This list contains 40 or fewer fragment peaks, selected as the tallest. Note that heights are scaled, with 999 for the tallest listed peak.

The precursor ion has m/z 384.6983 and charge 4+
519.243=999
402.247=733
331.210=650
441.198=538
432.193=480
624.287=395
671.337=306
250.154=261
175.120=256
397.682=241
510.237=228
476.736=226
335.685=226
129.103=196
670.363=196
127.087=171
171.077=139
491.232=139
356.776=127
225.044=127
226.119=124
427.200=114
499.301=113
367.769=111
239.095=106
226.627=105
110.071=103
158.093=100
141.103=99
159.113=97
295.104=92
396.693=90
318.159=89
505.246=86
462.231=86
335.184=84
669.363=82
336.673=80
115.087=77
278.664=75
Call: DGRTGHP[Oxidation]GSVGPAGVR (favoured, 70%)
Assignments: 110.071: immonium H, 158.093: y1-NH3, 171.077: P[Oxidation]G internal, 175.120: y1, 226.119: GPA internal, 250.154: y5 2+, 278.664: y6 2+, 331.210: y3, 397.682: b8 2+, 402.247: y4, 432.193: b9-H2O 2+, 441.198: b9 2+, 499.301: y5, 510.237: b11-H2O 2+, 519.243: b11 2+, 624.287: b6

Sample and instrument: Large felid subfossils from the Japanese Archipelago, long assumed to be tigers, were examined by ancient DNA, palaeoproteomics and radiocarbon dating to resolve their identity. Palaeoproteomics checked ancient bone peptides for lion- or tiger-diagnostic variants, using reference proteomes generated from bones of a modern museum lion and tiger; these runs are the modern reference specimens. Sample details: organism: Panthera leo; material: bone; setting: modern museum specimen; extract: ammonium bicarbonate extraction, trypsin digestion. Cleaved with trypsin. Instrument: Orbitrap Exploris 480, HCD.